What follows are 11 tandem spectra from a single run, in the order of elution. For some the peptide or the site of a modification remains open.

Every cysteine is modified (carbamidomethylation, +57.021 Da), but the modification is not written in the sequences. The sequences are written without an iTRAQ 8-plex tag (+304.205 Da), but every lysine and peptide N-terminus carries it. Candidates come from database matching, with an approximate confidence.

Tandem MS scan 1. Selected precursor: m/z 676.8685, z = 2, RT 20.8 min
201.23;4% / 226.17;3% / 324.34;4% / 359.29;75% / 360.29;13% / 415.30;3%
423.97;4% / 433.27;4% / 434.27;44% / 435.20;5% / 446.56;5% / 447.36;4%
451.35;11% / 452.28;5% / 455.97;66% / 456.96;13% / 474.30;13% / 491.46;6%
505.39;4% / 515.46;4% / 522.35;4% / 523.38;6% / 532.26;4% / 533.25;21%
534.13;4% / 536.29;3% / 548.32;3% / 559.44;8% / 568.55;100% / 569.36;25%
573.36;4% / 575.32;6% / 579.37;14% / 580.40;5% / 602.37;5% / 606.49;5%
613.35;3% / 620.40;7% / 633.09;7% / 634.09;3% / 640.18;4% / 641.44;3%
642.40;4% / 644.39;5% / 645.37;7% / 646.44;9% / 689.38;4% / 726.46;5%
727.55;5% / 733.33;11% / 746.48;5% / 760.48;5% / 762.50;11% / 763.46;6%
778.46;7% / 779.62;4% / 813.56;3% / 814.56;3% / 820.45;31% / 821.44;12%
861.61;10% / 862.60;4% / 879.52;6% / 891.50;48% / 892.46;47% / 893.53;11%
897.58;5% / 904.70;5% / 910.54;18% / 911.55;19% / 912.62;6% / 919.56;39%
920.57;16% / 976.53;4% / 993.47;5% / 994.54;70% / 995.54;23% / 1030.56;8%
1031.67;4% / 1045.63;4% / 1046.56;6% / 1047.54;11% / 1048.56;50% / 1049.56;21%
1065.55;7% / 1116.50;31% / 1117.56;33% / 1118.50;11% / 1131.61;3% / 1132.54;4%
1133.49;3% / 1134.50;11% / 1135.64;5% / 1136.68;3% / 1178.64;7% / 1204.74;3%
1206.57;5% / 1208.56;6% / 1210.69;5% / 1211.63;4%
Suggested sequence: EVSSATN[+0.9840]ALR, probability 0.99
PTMs: deamidation on N7
Molecular formula: C49[13C]7H97N16[15N]O21
Calculated mass: 1351.7250 Da
Bonds covered: 9 of 9
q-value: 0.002
Annotated peaks: 359.29 y3 | 474.30 y4 | 575.32 y5 | 646.44 y6 | 733.33 y7 | 820.45 y8 | 919.56 y9 | 434.27 b1 | 533.25 b2 | 620.40 b3 | 778.46 b5 | 879.52 b6 | 994.54 b7 | 1065.55 b8 | 1178.64 b9 | 451.35 y9-H2O^2 | 602.37 b3-H2O | 689.38 b4-H2O | 760.48 b5-H2O | 861.61 b6-H2O | 976.53 b7-H2O | 1047.54 b8-H2O | 1048.56 b8-NH3 | 505.39 a2 | 360.29 y3 13C | 435.20 b1 13C | 534.13 b2 13C | 779.62 b5 13C | 821.44 y8 13C | 862.60 b6-H2O 13C | 920.57 y9 13C | 995.54 b7 13C | 1049.56 b8-NH3 13C

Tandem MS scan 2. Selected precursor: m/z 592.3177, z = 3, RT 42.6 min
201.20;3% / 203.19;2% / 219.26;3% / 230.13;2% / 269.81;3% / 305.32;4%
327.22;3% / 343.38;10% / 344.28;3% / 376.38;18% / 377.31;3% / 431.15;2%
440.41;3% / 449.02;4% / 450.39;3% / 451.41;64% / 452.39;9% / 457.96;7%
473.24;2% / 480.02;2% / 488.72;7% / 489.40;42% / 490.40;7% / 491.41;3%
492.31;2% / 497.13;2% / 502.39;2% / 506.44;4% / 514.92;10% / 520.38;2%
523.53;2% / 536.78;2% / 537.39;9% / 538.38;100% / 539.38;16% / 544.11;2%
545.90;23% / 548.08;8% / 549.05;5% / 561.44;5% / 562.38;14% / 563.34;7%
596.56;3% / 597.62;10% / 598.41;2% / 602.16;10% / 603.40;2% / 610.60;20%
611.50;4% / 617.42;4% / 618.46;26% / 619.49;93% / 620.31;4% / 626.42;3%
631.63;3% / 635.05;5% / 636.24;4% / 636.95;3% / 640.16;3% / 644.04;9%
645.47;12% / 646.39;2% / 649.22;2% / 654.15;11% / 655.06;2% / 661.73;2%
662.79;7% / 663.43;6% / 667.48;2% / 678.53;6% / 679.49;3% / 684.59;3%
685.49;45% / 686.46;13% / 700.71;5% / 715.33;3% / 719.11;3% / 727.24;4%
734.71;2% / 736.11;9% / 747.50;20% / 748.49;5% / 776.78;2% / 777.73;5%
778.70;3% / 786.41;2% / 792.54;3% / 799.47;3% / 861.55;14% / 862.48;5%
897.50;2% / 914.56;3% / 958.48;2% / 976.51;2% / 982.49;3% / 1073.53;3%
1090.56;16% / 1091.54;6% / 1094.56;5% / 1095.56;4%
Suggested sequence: AIEENN[+0.9840]NFSK, probability 0.50; or ALEENN[+0.9840]NFSK, probability 0.50
Annotated peaks (first sequence): 451.41 y1 | 538.38 y2 | 685.49 y3 | 343.38 y3^2 | 799.47 y4 | 914.56 y5 | 514.92 y6^2 | 644.04 y8^2 | 376.38 b1 | 489.40 b2 | 618.46 b3 | 747.50 b4 | 861.55 b5 | 976.51 b6 | 1090.56 b7 | 545.90 b7^2 | 619.49 b8^2 | 520.38 y2-H2O | 667.48 y3-H2O | 610.60 b8-H2O^2 | 654.15 b9-H2O^2 | 377.31 b1 13C | 452.39 y1 13C | 490.40 b2 13C | 539.38 y2 13C | 686.46 y3 13C | 748.49 b4 13C | 862.48 b5 13C | 1091.54 b7 13C

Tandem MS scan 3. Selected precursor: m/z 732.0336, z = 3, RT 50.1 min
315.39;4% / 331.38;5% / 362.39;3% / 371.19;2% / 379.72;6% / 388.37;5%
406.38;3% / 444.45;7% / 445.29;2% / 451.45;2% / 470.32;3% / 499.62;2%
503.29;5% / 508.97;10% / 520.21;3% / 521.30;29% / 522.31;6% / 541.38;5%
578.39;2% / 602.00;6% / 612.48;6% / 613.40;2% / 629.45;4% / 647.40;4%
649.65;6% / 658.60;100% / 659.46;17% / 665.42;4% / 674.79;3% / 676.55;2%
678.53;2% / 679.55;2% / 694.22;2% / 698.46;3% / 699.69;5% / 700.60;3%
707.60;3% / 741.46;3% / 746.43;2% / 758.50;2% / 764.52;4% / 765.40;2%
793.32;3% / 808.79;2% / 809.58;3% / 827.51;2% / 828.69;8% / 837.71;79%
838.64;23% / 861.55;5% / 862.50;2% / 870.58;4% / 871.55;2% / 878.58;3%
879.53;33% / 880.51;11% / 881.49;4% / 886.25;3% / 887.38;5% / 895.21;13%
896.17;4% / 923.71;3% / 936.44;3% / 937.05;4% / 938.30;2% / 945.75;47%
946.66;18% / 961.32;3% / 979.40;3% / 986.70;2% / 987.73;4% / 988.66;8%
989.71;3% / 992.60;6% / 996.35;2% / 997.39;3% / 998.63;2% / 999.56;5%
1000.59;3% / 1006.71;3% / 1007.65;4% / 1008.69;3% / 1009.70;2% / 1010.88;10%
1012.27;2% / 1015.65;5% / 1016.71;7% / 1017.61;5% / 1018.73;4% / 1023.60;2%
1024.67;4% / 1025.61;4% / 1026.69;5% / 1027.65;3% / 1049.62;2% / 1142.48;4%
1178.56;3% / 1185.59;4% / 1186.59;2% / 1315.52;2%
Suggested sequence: TN[+0.9840]GSVDLGEEEEAARGVR, probability 0.99
PTMs: deamidation on N2
Molecular formula: C82[13C]7H148N27[15N]O36
Calculated mass: 2193.0816 Da
Bonds covered: 13 of 17
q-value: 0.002
Annotated peaks: 331.38 y3 | 629.45 y6 | 758.50 y7 | 1016.71 y9 | 508.97 y9^2 | 658.60 y12^2 | 837.71 y16^2 | 895.21 y17^2 | 406.38 b1 | 521.30 b2 | 578.39 b3 | 665.42 b4 | 764.52 b5 | 879.53 b6 | 992.60 b7 | 1049.62 b8 | 1178.56 b9 | 1010.88 b17^2 | 522.31 b2 13C | 880.51 b6 13C | 1017.61 y9 13C

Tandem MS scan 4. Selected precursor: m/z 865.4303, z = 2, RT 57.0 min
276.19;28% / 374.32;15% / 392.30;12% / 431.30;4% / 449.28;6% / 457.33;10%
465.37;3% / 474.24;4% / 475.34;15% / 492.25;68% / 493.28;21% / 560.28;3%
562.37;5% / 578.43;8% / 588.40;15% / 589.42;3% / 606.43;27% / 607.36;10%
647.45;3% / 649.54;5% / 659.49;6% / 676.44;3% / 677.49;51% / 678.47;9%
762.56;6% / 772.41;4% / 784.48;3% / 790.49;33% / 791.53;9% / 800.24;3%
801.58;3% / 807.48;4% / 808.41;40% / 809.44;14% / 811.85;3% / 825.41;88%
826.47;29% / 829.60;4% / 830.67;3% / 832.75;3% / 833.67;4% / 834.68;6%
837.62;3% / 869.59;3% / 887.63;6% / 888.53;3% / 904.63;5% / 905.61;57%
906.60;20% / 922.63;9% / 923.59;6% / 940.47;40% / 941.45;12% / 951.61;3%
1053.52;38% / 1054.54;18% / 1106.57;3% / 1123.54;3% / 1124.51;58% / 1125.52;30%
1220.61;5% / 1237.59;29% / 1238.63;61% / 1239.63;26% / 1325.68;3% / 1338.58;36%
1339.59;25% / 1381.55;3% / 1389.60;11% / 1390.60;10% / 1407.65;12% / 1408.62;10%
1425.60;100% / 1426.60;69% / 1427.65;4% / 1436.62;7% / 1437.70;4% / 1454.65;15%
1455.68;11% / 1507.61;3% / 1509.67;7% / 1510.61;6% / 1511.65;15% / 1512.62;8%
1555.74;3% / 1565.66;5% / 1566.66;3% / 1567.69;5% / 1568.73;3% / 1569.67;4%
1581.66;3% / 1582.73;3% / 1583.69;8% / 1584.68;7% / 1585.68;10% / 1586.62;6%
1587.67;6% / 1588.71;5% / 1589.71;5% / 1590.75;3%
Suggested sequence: STLAIDW[+31.9898]DSETR, probability 0.90
PTMs: dioxidation on W7
Molecular formula: C66[13C]7H116N19[15N]O28
Calculated mass: 1728.8473 Da
Bonds covered: 11 of 11
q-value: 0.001
Annotated peaks: 276.19 y2 | 492.25 y4 | 825.41 y6 | 940.47 y7 | 1053.52 y8 | 1124.51 y9 | 1237.59 y10 | 1338.58 y11 | 392.30 b1 | 493.28 b2 | 606.43 b3 | 677.49 b4 | 790.49 b5 | 905.61 b6 | 1123.54 b7 | 1238.63 b8 | 1325.68 b9 | 1454.65 b10 | 1555.74 b11 | 474.24 y4-H2O | 475.34 b2-H2O | 588.40 b3-H2O | 659.49 b4-H2O | 887.63 b6-H2O | 1436.62 b10-H2O | 465.37 a2 | 578.43 a3 | 649.54 a4 | 762.56 a5 | 589.42 b3-H2O 13C | 678.47 b4 13C | 791.53 b5 13C | 826.47 y6 13C | 888.53 b6-H2O 13C | 906.60 b6 13C | 941.45 y7 13C | 1054.54 y8 13C | 1125.52 y9 13C | 1239.63 b8 13C | 1339.59 y11 13C | 1437.70 b10-H2O 13C | 1455.68 b10 13C

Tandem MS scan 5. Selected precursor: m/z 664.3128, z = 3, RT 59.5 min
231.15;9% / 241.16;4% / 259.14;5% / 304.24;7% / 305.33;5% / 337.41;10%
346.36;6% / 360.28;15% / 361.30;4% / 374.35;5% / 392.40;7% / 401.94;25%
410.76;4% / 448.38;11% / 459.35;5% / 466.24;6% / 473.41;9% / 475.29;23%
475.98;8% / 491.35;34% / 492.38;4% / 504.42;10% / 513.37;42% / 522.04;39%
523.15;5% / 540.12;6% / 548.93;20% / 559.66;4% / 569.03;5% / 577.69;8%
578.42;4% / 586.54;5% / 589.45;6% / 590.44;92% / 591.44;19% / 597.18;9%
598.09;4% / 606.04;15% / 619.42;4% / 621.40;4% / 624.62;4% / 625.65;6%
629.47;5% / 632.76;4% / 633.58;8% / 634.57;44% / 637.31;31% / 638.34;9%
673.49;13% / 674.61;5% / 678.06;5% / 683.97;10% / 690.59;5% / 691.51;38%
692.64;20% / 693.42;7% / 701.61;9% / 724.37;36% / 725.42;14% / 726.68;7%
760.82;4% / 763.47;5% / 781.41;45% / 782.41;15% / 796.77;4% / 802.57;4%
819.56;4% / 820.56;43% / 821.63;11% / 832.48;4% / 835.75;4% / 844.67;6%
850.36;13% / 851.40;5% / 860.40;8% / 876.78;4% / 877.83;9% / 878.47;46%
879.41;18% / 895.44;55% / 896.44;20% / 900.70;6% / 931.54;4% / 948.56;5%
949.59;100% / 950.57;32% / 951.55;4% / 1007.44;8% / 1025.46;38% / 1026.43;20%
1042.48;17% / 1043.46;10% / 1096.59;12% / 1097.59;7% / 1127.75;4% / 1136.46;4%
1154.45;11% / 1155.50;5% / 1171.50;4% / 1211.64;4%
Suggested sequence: SVVTEEFNGSDW[+31.9898]ER, probability 0.90
PTMs: dioxidation on W12
Molecular formula: C78[13C]7H127N22[15N]O32
Calculated mass: 1989.9223 Da
Bonds covered: 11 of 13
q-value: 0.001
Annotated peaks: 304.24 y2 | 637.31 y4 | 724.37 y5 | 781.41 y6 | 895.44 y7 | 448.38 y7^2 | 1042.48 y8 | 522.04 y8^2 | 1171.50 y9 | 701.61 y11^2 | 392.40 b1 | 491.35 b2 | 590.44 b3 | 691.51 b4 | 820.56 b5 | 949.59 b6 | 475.29 b6^2 | 1096.59 b7 | 548.93 b7^2 | 606.04 b8^2 | 634.57 b9^2 | 678.06 b10^2 | 763.47 y6-H2O | 473.41 b2-H2O | 673.49 b4-H2O | 802.57 b5-H2O | 931.54 b6-H2O | 492.38 b2 13C | 591.44 b3 13C | 638.34 y4 13C | 674.61 b4-H2O 13C | 692.64 b4 13C | 725.42 y5 13C | 782.41 y6 13C | 821.63 b5 13C | 896.44 y7 13C | 950.57 b6 13C | 1043.46 y8 13C | 1097.59 b7 13C

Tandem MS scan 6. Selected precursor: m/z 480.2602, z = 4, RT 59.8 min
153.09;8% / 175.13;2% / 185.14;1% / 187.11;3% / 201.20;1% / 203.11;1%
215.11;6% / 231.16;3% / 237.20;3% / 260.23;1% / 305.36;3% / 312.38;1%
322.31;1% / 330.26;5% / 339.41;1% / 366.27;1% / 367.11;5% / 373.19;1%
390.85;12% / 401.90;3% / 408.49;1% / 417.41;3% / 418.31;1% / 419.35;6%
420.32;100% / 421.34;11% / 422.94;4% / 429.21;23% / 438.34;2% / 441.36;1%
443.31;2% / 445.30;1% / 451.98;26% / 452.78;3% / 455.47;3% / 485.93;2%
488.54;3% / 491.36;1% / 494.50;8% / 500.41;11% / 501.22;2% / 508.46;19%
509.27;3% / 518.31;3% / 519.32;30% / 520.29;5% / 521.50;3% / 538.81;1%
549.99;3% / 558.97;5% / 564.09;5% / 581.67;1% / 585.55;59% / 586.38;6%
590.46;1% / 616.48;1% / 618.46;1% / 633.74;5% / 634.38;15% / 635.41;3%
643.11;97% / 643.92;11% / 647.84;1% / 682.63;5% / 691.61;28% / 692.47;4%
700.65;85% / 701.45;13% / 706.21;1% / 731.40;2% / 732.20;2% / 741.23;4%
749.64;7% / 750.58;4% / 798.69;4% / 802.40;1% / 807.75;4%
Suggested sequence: DVDD[-18.0106]ATLSRLELER, probability 0.70; or DVD[-18.0106]DATLSRLELER, probability 0.10; or DVDDAT[-18.0106]LSRLELER, probability 0.05
Annotated peaks (first sequence): 417.41 y3 | 451.98 y7^2 | 508.46 y8^2 | 558.97 y9^2 | 643.11 y11^2 | 429.21 y11^3 | 700.65 y12^2 | 420.32 b1 | 519.32 b2 | 634.38 b3 | 585.55 y10-H2O^2 | 390.85 y10-H2O^3 | 691.61 y12-H2O^2 | 421.34 b1 13C | 520.29 b2 13C | 635.41 b3 13C

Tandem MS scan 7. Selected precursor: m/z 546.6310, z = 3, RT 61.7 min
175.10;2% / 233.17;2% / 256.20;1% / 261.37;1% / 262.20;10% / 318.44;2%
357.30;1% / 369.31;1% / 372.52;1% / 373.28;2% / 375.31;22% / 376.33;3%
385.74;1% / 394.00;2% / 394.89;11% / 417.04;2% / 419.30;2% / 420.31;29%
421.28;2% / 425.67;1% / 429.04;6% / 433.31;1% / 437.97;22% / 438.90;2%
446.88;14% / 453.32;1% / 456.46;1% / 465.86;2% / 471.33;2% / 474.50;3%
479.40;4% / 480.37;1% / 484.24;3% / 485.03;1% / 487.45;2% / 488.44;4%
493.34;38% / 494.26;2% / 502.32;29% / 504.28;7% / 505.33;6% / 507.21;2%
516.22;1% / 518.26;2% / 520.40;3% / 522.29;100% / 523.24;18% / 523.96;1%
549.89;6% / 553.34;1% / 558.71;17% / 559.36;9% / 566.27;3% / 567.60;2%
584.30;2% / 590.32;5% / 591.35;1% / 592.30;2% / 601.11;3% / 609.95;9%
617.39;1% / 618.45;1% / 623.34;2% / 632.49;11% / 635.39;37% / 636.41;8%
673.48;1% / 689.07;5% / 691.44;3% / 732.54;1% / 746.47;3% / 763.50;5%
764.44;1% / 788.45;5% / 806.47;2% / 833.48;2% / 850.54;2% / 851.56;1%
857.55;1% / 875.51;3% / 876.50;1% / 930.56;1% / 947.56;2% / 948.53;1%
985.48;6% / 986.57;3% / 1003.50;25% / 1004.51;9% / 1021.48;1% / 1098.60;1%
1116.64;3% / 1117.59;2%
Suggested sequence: DLGTD[-18.0106]SQIFISR, probability 0.80; or DLGT[-18.0106]DSQIFISR, probability 0.10
Annotated peaks (first sequence): 175.10 y1 | 262.20 y2 | 375.31 y3 | 522.29 y4 | 635.39 y5 | 763.50 y6 | 850.54 y7 | 947.56 y8 | 474.50 y8^2 | 609.95 y11^2 | 420.31 b1 | 590.32 b3 | 691.44 b4 | 788.45 b5 | 394.89 b5^2 | 875.51 b6 | 1003.50 b7 | 502.32 b7^2 | 1116.64 b8 | 558.71 b8^2 | 632.49 b9^2 | 689.07 b10^2 | 504.28 y4-H2O | 746.47 y6-NH3 | 373.28 y6-H2O^2 | 985.48 b7-H2O | 493.34 b7-H2O^2 | 549.89 b8-H2O^2 | 376.33 y3 13C | 421.28 b1 13C | 523.24 y4 13C | 591.35 b3 13C | 636.41 y5 13C | 764.44 y6 13C | 851.56 y7 13C | 876.50 b6 13C | 948.53 y8 13C | 986.57 b7-H2O 13C | 1004.51 b7 13C | 1117.59 b8 13C

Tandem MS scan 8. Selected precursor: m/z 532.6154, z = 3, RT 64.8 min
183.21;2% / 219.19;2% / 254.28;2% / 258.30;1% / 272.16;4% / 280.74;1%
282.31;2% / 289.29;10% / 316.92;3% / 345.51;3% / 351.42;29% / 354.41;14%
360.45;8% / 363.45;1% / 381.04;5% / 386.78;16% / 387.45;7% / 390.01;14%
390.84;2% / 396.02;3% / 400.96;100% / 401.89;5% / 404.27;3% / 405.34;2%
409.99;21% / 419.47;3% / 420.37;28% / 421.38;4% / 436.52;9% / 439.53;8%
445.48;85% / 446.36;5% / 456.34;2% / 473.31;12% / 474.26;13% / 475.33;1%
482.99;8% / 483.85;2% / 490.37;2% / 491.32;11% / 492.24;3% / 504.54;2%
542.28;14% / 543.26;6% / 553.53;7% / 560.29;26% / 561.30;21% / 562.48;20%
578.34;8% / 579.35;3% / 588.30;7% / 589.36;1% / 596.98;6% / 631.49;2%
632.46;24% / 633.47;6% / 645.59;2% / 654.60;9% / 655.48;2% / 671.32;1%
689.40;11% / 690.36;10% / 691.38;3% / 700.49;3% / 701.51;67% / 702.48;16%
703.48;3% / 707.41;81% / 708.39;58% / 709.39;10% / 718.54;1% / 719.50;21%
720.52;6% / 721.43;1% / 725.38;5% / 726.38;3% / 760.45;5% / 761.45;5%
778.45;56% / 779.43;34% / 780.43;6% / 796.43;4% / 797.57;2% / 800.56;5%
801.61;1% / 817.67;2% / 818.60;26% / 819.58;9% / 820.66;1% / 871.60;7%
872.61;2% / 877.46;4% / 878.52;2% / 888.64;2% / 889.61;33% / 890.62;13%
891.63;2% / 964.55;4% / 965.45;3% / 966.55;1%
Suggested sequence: unassigned

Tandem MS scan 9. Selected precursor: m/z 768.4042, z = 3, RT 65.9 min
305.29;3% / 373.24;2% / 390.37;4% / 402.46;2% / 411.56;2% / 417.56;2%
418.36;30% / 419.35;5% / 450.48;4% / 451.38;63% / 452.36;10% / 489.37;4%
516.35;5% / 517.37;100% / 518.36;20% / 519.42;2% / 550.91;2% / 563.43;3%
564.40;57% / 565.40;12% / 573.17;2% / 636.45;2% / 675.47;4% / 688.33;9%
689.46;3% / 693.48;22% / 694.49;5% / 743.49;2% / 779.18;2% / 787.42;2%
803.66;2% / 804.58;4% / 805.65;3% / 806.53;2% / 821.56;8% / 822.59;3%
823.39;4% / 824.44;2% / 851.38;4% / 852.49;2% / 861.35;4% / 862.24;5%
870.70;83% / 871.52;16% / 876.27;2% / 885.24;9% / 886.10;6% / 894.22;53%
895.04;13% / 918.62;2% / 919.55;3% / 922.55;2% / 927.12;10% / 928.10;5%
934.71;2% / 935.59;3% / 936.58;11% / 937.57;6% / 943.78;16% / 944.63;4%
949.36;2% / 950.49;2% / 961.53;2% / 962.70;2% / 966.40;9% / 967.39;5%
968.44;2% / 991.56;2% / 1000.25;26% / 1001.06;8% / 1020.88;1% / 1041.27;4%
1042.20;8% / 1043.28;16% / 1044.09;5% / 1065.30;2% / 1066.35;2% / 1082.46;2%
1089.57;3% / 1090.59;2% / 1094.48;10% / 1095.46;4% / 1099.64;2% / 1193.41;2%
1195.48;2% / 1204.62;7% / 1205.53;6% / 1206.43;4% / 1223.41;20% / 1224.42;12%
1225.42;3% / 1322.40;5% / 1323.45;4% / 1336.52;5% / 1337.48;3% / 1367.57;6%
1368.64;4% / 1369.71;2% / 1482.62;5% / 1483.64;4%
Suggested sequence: IVPEW[+31.9898]QDYDQEIK, probability 0.90
PTMs: dioxidation on W5
Molecular formula: C90[13C]14H159N23[15N]2O33
Calculated mass: 2302.1943 Da
Bonds covered: 11 of 12
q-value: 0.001
Annotated peaks: 451.38 y1 | 564.40 y2 | 693.48 y3 | 821.56 y4 | 936.58 y5 | 1099.64 y6 | 894.22 y11^2 | 943.78 y12^2 | 418.36 b1 | 517.37 b2 | 743.49 b4 | 961.53 b5 | 1089.57 b6 | 1204.62 b7 | 870.70 b11^2 | 927.12 b12^2 | 919.55 y5-NH3 | 885.24 y11-H2O^2 | 390.37 a1 | 489.37 a2 | 419.35 b1 13C | 452.36 y1 13C | 518.36 b2 13C | 565.40 y2 13C | 694.49 y3 13C | 822.59 y4 13C | 937.57 y5 13C | 962.70 b5 13C | 1090.59 b6 13C | 1205.53 b7 13C

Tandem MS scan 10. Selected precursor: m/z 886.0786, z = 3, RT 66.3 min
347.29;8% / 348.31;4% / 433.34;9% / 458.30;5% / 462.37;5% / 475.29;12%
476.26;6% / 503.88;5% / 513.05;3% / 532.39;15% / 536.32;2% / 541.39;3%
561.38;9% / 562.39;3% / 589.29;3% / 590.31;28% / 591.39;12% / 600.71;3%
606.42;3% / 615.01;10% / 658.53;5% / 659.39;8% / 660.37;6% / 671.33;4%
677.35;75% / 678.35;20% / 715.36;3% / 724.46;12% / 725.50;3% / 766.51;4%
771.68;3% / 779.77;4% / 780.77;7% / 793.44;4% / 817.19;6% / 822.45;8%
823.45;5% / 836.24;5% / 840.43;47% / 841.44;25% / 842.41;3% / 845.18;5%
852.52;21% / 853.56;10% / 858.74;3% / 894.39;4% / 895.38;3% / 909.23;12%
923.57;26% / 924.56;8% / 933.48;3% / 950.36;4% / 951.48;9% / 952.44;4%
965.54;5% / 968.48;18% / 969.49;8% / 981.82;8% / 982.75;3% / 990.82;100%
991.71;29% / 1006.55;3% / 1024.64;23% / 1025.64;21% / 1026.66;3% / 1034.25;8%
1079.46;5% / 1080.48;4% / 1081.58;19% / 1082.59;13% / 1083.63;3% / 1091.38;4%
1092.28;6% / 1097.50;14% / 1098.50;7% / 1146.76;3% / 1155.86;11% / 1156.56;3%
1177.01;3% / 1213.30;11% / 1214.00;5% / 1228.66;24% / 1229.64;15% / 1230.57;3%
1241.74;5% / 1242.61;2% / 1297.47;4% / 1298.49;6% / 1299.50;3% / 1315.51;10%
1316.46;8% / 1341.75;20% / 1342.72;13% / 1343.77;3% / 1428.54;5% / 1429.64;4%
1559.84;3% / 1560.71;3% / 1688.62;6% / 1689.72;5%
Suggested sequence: QQYQATGFLW[+31.9898]EQYSDQDGR, probability 0.90
PTMs: dioxidation on W10
Molecular formula: C109[13C]7H166N31[15N]O40
Calculated mass: 2655.2144 Da
Bonds covered: 18 of 18
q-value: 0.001
Annotated peaks: 347.29 y3 | 475.29 y4 | 590.31 y5 | 677.35 y6 | 840.43 y7 | 968.48 y8 | 1097.50 y9 | 1315.51 y10 | 658.53 y10^2 | 433.34 b1 | 561.38 b2 | 724.46 b3 | 852.52 b4 | 923.57 b5 | 1024.64 b6 | 1081.58 b7 | 1228.66 b8 | 615.01 b8^2 | 1341.75 b9 | 1559.84 b10 | 909.23 b12^2 | 990.82 b13^2 | 1034.25 b14^2 | 1155.86 b16^2 | 1213.30 b17^2 | 1241.74 b18^2 | 458.30 y4-NH3 | 659.39 y6-H2O | 822.45 y7-H2O | 951.48 y8-NH3 | 1079.46 y9-H2O | 1006.55 b6-H2O | 981.82 b13-H2O^2 | 562.39 b2 13C | 591.39 y5 13C | 678.35 y6 13C | 725.50 b3 13C | 841.44 y7 13C | 853.56 b4 13C | 924.56 b5 13C | 952.44 y8-NH3 13C | 969.49 y8 13C | 1082.59 b7 13C | 1098.50 y9 13C | 1229.64 b8 13C | 1316.46 y10 13C | 1342.72 b9 13C | 1560.71 b10 13C

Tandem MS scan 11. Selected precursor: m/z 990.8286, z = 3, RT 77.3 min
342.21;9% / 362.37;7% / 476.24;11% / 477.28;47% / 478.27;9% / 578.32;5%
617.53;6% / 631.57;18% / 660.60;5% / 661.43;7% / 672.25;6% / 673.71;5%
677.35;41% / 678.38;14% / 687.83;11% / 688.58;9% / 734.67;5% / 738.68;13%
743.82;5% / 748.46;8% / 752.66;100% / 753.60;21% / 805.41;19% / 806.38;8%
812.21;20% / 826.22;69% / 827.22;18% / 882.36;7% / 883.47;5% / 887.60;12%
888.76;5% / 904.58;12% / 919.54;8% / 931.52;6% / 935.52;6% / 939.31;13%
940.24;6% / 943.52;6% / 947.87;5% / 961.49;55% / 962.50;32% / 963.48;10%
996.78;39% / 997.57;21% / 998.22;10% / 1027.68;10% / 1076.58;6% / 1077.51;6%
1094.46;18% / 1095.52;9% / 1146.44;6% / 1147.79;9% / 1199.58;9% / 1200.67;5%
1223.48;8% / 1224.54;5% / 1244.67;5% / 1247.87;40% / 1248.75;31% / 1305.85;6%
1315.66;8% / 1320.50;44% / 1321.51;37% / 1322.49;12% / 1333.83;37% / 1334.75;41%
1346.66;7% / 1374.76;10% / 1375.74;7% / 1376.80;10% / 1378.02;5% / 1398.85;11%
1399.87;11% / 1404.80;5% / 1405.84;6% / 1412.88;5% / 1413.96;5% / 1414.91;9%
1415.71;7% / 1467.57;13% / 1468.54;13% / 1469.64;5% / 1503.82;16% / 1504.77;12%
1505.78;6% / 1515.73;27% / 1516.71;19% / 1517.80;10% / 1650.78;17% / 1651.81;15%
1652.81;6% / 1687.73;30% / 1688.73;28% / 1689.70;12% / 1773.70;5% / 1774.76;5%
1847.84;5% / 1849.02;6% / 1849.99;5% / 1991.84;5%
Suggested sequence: GDTVARPLFLEFPEDPSTW[+31.9898]SVDR, probability 0.85
PTMs: dioxidation on W19
Molecular formula: C126[13C]7H200N33[15N]O43
Calculated mass: 2969.4714 Da
Bonds covered: 15 of 22
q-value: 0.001
Annotated peaks: 476.24 y4 | 882.36 y7 | 1094.46 y9 | 1223.48 y10 | 1320.50 y11 | 1467.57 y12 | 1147.79 y19^2 | 1247.87 y21^2 | 477.28 b2 | 578.32 b3 | 677.35 b4 | 748.46 b5 | 904.58 b6 | 631.57 b9^2 | 1374.76 b10 | 687.83 b10^2 | 1503.82 b11 | 752.66 b11^2 | 1650.78 b12 | 826.22 b12^2 | 939.31 b14^2 | 996.78 b15^2 | 1398.85 b22^2 | 1077.51 y9-NH3 | 1244.67 b9-NH3 | 478.27 b2 13C | 678.38 b4 13C | 883.47 y7 13C | 1095.52 y9 13C | 1224.54 y10 13C | 1321.51 y11 13C | 1375.74 b10 13C | 1468.54 y12 13C | 1504.77 b11 13C | 1651.81 b12 13C

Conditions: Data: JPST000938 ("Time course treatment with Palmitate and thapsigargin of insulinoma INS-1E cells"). The sample analysed here came from Rattus rattus. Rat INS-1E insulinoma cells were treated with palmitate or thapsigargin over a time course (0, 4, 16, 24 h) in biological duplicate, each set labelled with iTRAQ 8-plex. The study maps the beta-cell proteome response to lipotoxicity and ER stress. Experimental condition: material: INS-1E insulinoma cells; strain: INS-1E. Enzyme: trypsin. Acquired on LTQ Orbitrap Velos with CID. Fragment masses are of low resolution, good to about 0.5 m/z.